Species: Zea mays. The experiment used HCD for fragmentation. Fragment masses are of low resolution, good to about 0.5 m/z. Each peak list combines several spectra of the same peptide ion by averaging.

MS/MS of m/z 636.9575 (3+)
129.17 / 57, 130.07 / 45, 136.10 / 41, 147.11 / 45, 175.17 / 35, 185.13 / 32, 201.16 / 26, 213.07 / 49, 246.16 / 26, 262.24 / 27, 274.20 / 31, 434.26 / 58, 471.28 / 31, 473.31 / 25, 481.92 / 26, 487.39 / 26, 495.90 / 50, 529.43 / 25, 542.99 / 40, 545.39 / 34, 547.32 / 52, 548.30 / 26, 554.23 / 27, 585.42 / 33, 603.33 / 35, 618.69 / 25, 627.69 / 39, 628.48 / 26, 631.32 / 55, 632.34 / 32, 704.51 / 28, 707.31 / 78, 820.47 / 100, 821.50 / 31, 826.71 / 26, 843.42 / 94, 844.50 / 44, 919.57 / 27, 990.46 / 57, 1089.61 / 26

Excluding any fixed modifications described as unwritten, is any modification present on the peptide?
Yes, it bears carbamidomethylation on C5 and carbamidomethylation on C11.

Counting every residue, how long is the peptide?
Number of residues: 16.

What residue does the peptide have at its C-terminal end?
K, that is, lysine.

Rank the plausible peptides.
#1 ERGQC[Carbamidomethyl]PDFVLC[Carbamidomethyl]IGDDK [0.99]

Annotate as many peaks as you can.
y1 +K (147.11), y2 +D (262.24), y4 +GD (434.26), y5 +I (547.32), y5++ (274.20), y6 +C[Carbamidomethyl] (707.31), y7 +L (820.47), y8 +V (919.57), b4 (471.28), b7 +C[Carbamidomethyl]PD (843.42), b8 +F (990.46), b8++ (495.90), b9 +V (1089.61), b9++ (545.39), y1-H2O (129.17), y5 M+1 (548.30), y7 M+1 (821.50), b7 M+1 (844.50)

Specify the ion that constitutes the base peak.
The signal at m/z 820.47 is annotated y7: the last 7 residues (LCIGDDK), charge 1+.

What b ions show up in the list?
b4, b7, b8 and b9.

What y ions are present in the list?
y1, y2, y4, y5, y6, y7 and y8.

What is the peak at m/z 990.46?
Peak at m/z 990.46, assigned b8: the first 8 residues (ERGQCPDF), charge 1+.